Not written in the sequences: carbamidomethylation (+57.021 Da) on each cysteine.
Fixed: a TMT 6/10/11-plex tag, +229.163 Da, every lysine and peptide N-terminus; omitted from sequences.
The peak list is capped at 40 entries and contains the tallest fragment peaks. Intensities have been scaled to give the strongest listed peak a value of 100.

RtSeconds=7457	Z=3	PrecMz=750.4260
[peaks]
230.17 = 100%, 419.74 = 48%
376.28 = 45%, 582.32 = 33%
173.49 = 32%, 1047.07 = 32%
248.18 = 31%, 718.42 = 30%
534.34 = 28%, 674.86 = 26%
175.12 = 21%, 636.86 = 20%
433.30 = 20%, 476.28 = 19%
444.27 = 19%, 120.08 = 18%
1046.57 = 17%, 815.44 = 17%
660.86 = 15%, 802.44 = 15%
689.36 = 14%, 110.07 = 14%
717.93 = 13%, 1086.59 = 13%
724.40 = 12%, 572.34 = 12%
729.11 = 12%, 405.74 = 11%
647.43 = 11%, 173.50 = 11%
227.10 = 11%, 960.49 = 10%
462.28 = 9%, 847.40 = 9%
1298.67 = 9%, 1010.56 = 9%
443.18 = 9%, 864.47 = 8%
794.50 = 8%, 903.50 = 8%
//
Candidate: VN(+0.98)VKNEEIDEMIK
Posterior probability: 0.95
Other contenders: none in contention
PTMs: deamidation on N2
Chemical formula: C90[13C]12H172N19[15N]3O31S
Error: -1.4 ppm
Matched intensity: 29%
Measured neutral mass: 2248.256 Da
Stretches of unproven order: V1-N2, V3-E6, D9-E10, M11-I12
Peak identities:
m/z 230.17: cleaved tag
m/z 376.28: y1+
m/z 636.86: b7++
m/z 444.27: b2+
m/z 815.44: b10++
m/z 572.34: b6++
m/z 864.47: y5+
m/z 903.50: y11++

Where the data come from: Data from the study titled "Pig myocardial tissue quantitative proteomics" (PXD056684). The sample material stems from Sus scrofa domesticus. The peptides result from digestion with trypsin. Note that the data were acquired on Orbitrap Fusion with HCD fragmentation.